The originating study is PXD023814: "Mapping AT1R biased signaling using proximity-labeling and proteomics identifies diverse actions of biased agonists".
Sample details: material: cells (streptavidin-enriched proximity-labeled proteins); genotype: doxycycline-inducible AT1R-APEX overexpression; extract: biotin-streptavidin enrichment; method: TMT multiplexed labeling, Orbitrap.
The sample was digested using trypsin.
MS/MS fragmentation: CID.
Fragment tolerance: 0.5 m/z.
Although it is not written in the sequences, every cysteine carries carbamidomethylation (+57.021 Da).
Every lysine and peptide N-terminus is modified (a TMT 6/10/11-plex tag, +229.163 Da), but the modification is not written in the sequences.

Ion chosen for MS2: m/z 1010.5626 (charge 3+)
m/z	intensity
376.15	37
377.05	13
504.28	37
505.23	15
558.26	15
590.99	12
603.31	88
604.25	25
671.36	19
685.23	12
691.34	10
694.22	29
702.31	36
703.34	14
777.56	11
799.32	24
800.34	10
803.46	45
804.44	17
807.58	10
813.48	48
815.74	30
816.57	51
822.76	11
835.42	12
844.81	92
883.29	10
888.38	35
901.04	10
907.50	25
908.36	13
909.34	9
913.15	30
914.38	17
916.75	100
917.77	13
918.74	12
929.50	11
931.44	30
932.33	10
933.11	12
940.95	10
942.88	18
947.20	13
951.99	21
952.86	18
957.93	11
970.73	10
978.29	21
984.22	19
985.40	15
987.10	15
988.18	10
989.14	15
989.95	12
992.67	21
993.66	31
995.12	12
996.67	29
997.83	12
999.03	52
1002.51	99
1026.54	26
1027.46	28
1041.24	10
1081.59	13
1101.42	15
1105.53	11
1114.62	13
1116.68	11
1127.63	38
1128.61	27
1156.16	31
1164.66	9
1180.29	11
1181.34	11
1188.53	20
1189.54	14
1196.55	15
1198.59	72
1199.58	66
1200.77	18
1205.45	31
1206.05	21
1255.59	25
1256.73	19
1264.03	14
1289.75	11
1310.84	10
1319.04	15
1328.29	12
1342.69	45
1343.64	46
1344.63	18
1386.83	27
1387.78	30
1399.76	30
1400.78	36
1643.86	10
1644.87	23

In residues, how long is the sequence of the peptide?
The peptide has 26 residues.

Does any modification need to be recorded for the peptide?
Yes: oxidation on M15.

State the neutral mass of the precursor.
The expression (m/z − 1.00728) × 3 evaluates to 3028.666 Da.

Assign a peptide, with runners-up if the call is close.
1. SLGALQNLTAGSGPM(+15.99)PTSVAQTVVQK	high

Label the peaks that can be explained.
- y1, 376.15
- y1 M+1, 377.05
- y2, 504.28
- y2 M+1, 505.23
- b4, 558.26
- y3, 603.31
- y3 M+1, 604.25
- b5, 671.36
- b13-H2O++, 691.34
- y4, 702.31
- y4 M+1, 703.34
- b6, 799.32
- b6 M+1, 800.34
- y5, 803.46
- y5 M+1, 804.44
- b15-H2O++, 813.48
- y13++, 815.74
- y14++, 844.81
- y15++, 888.38
- y16++, 916.75
- y6, 931.44
- y6 M+1, 932.33
- y17++, 951.99
- y7, 1002.51
- b8, 1026.54
- b9, 1127.63
- b9 M+1, 1128.61
- b22++, 1164.66
- y21++, 1180.29
- y9, 1188.53
- y9 M+1, 1189.54
- b10, 1198.59
- b10 M+1, 1199.58
- b11, 1255.59
- b11 M+1, 1256.73
- y10, 1289.75
- b12, 1342.69
- b12 M+1, 1343.64
- y11, 1386.83
- y11 M+1, 1387.78
- b13, 1399.76
- b15, 1643.86

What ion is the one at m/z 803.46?
Assignment for m/z 803.46: y5, i.e. the last 5 residues (TVVQK), charge 1+.

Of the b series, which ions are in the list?
b4, b5, b6, b8, b9, b10, b11, b12, b13, b15 and b22.

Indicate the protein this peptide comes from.
Plakophilin-2 (PKP2, Q99959), residues 702 to 727.